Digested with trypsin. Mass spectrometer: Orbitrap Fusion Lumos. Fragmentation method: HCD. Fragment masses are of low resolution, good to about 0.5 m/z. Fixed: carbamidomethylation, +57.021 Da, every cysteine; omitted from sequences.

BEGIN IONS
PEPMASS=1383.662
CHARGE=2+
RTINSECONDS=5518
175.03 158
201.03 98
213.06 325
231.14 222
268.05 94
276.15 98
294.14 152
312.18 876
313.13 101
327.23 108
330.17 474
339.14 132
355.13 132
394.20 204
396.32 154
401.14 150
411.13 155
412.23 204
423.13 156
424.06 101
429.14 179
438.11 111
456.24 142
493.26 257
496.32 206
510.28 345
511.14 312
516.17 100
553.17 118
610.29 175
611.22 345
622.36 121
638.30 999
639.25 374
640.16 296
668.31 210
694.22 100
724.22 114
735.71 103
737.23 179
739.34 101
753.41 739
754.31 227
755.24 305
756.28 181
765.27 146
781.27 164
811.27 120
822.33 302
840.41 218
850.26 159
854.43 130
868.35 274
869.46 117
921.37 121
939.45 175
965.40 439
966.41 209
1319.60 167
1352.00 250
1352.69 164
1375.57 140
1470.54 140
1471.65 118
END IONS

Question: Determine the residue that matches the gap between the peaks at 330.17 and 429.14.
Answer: Subtraction gives 98.97, which matches the residue mass of valine (V) (99.07).

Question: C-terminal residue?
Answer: That is arginine (R).

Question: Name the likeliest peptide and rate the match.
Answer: {"ETVVSGPLGVEDISPSM(ox)SPDDKSFTR": "very strong, 99%"}

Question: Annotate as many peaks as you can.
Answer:
- 175.03: y1
- 213.06: b2-H2O
- 231.14: b2
- 276.15: y2
- 312.18: b3-H2O
- 330.17: b3
- 401.14: a4
- 411.13: b4-H2O
- 423.13: y3
- 429.14: b4
- 493.26: y4-NH3
- 510.28: y4
- 516.17: b5
- 638.30: y5
- 639.25: y5 isotope
- 753.41: y6
- 754.31: y6 isotope
- 822.33: b9-H2O
- 840.41: b9
- 868.35: y7
- 869.46: y7 isotope
- 939.45: b10
- 965.40: y8
- 966.41: y8 isotope
- 1470.54: y13
- 1471.65: y13 isotope

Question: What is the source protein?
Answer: TP53-binding protein 1 (Tp53bp1, P70399), residues 1410 to 1435 (other genes whose proteins hold it: 1).

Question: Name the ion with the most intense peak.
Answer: m/z 638.30 is assigned as y5, that is, the last 5 residues (KSFTR), charge 1+.

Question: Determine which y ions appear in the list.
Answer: y1, y2, y3, y4, y5, y6, y7, y8 and y13.